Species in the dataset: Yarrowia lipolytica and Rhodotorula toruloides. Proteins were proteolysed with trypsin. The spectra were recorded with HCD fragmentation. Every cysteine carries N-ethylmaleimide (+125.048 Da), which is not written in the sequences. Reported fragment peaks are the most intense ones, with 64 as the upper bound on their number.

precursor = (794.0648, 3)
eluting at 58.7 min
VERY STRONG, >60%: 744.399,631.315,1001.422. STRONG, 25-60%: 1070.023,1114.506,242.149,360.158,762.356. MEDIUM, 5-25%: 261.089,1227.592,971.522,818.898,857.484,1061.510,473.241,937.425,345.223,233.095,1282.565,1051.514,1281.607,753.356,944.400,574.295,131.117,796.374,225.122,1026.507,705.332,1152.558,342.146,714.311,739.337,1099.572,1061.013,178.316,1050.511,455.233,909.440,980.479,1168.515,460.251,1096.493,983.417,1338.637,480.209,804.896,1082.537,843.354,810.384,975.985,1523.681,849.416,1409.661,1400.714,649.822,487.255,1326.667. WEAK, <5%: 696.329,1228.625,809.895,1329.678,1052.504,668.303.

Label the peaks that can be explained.
744.399 y(7), 631.315 y(6), 1070.023 y(21)(2+), 242.149 b(2), 762.356 b(15)(2+), 971.522 y(9), 818.898 b(16)(2+), 857.484 y(8), 1061.510 y(21)-NH3(2+), 345.223 y(3), 1051.514 b(11), 1281.607 b(13), 753.356 b(15)-H2O(2+), 574.295 y(5), 225.122 b(2)-NH3, 1026.507 y(20)(2+), 705.332 b(14)(2+), 1152.558 b(12), 1099.572 y(10), 1061.013 y(21)-H2O(2+), 909.440 b(9), 980.479 b(10), 460.251 y(4), 810.384 b(16)-NH3(2+), 975.985 y(19)(2+), 1409.661 b(14), 1400.714 y(13), 487.255 b(5), 696.329 b(14)-H2O(2+), 1228.625 y(11), 809.895 b(16)-H2O(2+), 1329.678 y(12)

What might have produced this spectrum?
1. LQSTGGDHLAATEQNILGNDLGR - 0.99

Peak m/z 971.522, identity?
What appears at m/z 971.522 is y(9), namely the last 9 residues (NILGNDLGR), charge 1+.

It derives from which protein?
Sugar phosphate phosphatase (RHTO0S_19e01222g, A0A061BH11, Rhodotorula toruloides), residues 255 to 277; the same sequence is also encoded elsewhere (other genes: 2).

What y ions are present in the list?
y3, y4, y5, y6, y7, y8, y9, y10, y11, y12, y13, y19, y20 and y21.